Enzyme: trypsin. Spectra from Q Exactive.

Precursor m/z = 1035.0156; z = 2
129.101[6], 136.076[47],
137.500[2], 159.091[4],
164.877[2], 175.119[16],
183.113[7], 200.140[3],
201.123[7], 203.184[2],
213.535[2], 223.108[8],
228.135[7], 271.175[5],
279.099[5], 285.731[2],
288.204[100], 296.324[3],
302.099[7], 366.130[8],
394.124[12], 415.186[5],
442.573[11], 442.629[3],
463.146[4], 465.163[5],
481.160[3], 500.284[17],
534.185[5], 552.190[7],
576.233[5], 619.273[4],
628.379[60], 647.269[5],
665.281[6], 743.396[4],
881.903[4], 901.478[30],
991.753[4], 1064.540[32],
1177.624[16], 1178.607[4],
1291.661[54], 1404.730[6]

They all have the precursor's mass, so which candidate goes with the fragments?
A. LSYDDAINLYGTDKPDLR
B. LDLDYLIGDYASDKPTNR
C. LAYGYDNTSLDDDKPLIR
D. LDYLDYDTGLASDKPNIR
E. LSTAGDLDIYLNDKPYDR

LSYDDAINLYGTDKPDLR, option A. b and y ions matched to peaks: 12 for A, 1 for B, 2 for C, 2 for D and 2 for E.

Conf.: confident, 99%
Fragment annotation: 136.076 immonium Y, 175.119 y1, 183.113 b2-H2O, 200.140 internal-IN-CO, 201.123 b2, 228.135 internal-IN, 271.175 y2-NH3, 279.099 internal-YD, 288.204 y2, 302.099 internal-DDA, 366.130 internal-SYD, 394.124 internal-YDD, 415.186 internal-DDAI, 465.163 internal-YDDA, 481.160 internal-SYDD, 500.284 y4, 576.233 b5-H2O, 628.379 y5, 647.269 b6-H2O, 665.281 b6, 743.396 y6, 901.478 y8, 1064.540 y9, 1177.624 y10, 1291.661 y11, 1404.730 y12